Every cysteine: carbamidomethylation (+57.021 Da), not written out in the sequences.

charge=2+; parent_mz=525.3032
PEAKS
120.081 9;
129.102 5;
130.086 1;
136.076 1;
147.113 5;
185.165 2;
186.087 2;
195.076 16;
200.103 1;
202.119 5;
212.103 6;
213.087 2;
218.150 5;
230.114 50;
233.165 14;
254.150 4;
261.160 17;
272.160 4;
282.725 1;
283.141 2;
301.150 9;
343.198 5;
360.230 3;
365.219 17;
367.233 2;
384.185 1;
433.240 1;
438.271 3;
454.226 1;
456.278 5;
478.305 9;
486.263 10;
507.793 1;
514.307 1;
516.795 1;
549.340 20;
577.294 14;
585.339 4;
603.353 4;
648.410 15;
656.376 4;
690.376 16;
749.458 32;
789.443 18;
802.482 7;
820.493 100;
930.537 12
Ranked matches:
#1 TQATVALFAK: confident, 99%
Formula: C48H80N12O14; Theoretical neutral mass: 1048.5917 Da; Precursor mass error: +0.1 ppm; Matched intensity: 76%; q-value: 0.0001; Precursor neutral mass: 1048.592 Da; Residues the ladder does not order: T1-Q2
Fragment assignments:
* 120.081 = immonium F
* 129.102 = y1-H2O
* 130.086 = y1-NH3
* 147.113 = y1
* 200.103 = QA internal
* 202.119 = a2
* 212.103 = b2-H2O
* 213.087 = b2-NH3
* 218.150 = y2
* 230.114 = b2
* 233.165 = LF-CO internal
* 254.150 = ATV-H2O internal
* 261.160 = LF internal
* 272.160 = ATV internal
* 283.141 = b3-H2O
* 301.150 = b3
* 343.198 = ATVA internal
* 365.219 = y3
* 384.185 = b4-H2O
* 478.305 = y4
* 516.795 = prec-NH3 2+
* 549.340 = y5
* 648.410 = y6
* 749.458 = y7
* 802.482 = y8-H2O
* 820.493 = y8
* 930.537 = y9-H2O

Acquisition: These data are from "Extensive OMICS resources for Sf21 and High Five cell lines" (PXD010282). The study's record names Spodoptera frugiperda and Trichoplusia ni. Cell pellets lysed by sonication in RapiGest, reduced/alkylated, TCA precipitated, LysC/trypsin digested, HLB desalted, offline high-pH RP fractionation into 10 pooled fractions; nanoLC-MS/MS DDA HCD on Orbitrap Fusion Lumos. The sample: strain: High Five; material: cells; extract: tryptic peptides, high pH reversed-phase prefractionated; method: MaxQuant Andromeda peak list, HCD FTMS. Digest: trypsin. Fragment m/z values are singly charged equivalents where a charge could be assigned, and as recorded otherwise.